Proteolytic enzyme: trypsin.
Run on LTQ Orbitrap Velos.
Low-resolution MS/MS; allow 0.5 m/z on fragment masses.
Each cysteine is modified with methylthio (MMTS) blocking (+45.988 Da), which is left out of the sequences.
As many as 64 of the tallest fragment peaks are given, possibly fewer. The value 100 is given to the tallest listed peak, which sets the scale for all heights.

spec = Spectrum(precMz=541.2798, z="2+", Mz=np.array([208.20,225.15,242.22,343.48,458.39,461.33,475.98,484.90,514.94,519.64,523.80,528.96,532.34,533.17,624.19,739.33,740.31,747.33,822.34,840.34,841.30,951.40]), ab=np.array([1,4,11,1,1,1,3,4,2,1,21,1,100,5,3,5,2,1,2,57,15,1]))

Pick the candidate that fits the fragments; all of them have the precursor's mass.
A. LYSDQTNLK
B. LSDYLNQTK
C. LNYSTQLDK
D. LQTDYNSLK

D; LQTDYNSLK.

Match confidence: confident
Ion assignments: {"precursor-H2O²⁺": 532.34, "y7": 840.34, "y7 isotope": 841.30, "b2": 242.22, "y6": 739.33, "y8²⁺": 484.90, "b2-NH3": 225.15, "y5": 624.19, "y8-H2O²⁺": 475.98, "y6 isotope": 740.31}